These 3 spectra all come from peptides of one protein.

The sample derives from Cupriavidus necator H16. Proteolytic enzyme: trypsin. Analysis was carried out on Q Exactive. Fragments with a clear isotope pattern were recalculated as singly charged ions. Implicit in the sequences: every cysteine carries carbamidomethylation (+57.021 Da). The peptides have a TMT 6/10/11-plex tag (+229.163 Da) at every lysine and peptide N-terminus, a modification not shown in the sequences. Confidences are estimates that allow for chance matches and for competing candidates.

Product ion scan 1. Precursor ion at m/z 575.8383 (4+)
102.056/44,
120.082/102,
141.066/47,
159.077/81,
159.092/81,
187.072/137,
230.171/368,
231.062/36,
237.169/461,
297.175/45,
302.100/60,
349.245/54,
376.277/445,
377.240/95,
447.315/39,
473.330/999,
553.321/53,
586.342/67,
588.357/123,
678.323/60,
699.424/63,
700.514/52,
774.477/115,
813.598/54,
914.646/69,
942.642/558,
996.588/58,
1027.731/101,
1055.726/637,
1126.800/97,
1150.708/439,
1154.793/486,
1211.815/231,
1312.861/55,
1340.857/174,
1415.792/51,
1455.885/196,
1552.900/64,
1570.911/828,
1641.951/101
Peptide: IKLELVGEDDAADPK
Estimated probability: 99%
Explained peaks: 102.056 immonium E, 159.077 internal-GE-CO, 187.072 internal-GE, 230.171 intact tag, 231.062 internal-DD, 237.169 y2++, 302.100 internal-GED, 376.277 y1, 473.330 y2, 588.357 y3, 700.514 b2, 813.598 b3, 914.646 a4, 942.642 b4, 1027.731 a5, 1055.726 b5, 1126.800 a6, 1154.793 b6, 1211.815 b7, 1312.861 a8, 1340.857 b8, 1455.885 b9, 1552.900 b10-H2O, 1570.911 b10, 1641.951 b11

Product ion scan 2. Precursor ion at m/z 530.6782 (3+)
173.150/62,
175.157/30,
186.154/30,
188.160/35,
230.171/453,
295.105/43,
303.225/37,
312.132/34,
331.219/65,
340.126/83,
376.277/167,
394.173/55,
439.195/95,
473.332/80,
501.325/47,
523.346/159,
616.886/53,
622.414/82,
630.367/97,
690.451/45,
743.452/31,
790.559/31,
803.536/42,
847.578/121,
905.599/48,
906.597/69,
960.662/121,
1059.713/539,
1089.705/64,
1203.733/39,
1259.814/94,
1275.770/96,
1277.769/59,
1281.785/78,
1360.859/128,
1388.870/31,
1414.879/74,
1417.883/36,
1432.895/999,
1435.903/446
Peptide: TGLEIGGKK
Estimated probability: 99%
Explained peaks: 230.171 intact tag, 303.225 a1, 331.219 b1, 376.277 y1, 473.332 a3, 501.325 b3, 630.367 b4, 743.452 b5, 790.559 y3, 847.578 y4, 960.662 y5, 1089.705 y6, 1259.814 y8

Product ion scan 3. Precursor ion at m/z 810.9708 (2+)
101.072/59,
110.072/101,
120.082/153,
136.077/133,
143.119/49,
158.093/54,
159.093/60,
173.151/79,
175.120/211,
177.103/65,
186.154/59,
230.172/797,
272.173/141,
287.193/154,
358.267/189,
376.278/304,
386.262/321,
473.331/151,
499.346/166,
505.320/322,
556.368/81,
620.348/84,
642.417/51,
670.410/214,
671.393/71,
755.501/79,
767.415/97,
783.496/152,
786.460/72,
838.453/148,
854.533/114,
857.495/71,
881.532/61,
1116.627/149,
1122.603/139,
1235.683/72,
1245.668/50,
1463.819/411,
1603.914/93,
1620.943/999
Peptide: GVIGNIAFDEK
Estimated probability: 99%
Explained peaks: 120.082 immonium F, 230.172 intact tag, 287.193 b1, 358.267 a2, 376.278 y1, 386.262 b2, 499.346 b3, 505.320 y2, 556.368 b4, 620.348 y3, 642.417 a5, 670.410 b5, 755.501 a6, 767.415 y4, 783.496 b6, 838.453 y5, 854.533 b7, 1116.627 b9, 1122.603 y8, 1235.683 y9, 1245.668 b10, 1620.943 parent

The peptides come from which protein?
ABC-type transporter, periplasmic component: HAAT family (livK2, Q0K7B6).

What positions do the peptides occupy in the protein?
TGLEIGGKK (83-91), IKLELVGEDDAADPK (92-106), GVIGNIAFDEK (364-374).

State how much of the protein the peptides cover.
The coverage comes to 35 of 400 residues, or 9%.